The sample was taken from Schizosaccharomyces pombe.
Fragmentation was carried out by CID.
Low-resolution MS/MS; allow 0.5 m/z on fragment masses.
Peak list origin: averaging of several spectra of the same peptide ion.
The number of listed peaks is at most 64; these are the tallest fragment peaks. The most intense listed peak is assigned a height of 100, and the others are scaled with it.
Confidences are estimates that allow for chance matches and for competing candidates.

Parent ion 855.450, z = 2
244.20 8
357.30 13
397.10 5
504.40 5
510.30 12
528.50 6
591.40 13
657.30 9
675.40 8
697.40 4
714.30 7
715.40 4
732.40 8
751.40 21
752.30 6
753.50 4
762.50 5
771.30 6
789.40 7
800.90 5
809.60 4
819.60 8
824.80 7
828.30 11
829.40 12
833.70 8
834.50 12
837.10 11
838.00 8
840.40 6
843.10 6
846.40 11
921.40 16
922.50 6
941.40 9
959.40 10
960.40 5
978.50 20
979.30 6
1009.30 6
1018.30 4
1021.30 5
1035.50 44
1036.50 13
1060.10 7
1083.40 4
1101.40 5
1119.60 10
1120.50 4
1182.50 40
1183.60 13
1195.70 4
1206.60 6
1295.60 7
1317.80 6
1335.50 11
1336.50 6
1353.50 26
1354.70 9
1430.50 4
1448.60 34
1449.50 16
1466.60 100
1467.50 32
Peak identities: 244.20 y2, 357.30 y3, 397.10 b4-H2O, 504.40 y4, 510.30 b5-H2O, 591.40 y5, 657.30 b6-H2O, 675.40 b6, 714.30 b7-H2O, 732.40 b7, 751.40 y6, 752.30 y6 M+1, 762.50 y14(2+), 771.30 b8-H2O, 789.40 b8, 828.30 b9-H2O, 921.40 y8, 922.50 y8 M+1, 941.40 b10-H2O, 959.40 b10, 978.50 y9, 1035.50 y10, 1036.50 y10 M+1, 1101.40 b11-H2O, 1119.60 b11, 1120.50 b11 M+1, 1182.50 y11, 1183.60 y11 M+1, 1206.60 b12, 1295.60 y12, 1335.50 b13-H2O, 1336.50 b13-H2O M+1, 1353.50 b13, 1354.70 b13 M+1, 1448.60 b14-H2O, 1449.50 b14-H2O M+1, 1466.60 b14, 1467.50 b14 M+1
Proposed sequence: SVDLLFGGGLC[+57.0215]SFLPK - secure
Chemical formula: C79H124N18O22S; Calculated monoisotopic mass: 1708.8858 Da; Bonds covered: 11 of 15; Protein: Alkaline phosphatase (SPBC14F5.13c, O60109); Location: 198-213; Species: Schizosaccharomyces pombe